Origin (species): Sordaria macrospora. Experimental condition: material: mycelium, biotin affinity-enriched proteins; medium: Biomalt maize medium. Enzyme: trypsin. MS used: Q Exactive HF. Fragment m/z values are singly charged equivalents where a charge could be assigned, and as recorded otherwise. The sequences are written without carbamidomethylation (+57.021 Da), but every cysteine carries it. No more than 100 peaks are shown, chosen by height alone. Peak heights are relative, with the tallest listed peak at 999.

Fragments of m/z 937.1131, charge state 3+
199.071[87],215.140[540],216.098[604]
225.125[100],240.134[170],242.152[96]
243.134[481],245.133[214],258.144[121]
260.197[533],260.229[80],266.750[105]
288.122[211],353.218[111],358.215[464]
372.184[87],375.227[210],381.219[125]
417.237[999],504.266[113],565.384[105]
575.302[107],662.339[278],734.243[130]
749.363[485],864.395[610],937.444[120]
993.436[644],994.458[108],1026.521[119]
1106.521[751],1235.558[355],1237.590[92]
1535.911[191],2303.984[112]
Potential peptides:
1. EKIEQSLSEAMSQLEIEDSSAEDLK | 0.90
Elemental formula: C116H193N29O49S | Monoisotopic mass: 2808.3223 Da | Error: -1.7 ppm | Intensity explained: 69% | Backbone bonds with an ion: 11 of 24 | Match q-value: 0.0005 | Source protein: non-chaperonin molecular chaperone ATPase (SMACR_04972, A0A8S8ZGD3) | Position in protein: 658-682 | Species: Sordaria macrospora | Residues the ladder does not order: E1-K2, I3-L14, L24-K25
Assignments: y10 1106.521, y9 993.436, y8 864.395, int. QS 216.098, int. IE-CO 215.140, y2 260.197, y7 749.363, int. IE 243.134, y11 1235.558, y6 662.339, int. SEA 288.122, y3 375.227, b2-H2O 240.134, b2 258.144, b9-H2O 1026.521, y4 504.266, b3-H2O 353.218, y5 575.302, int. IE-H2O 225.125, int. QL 242.152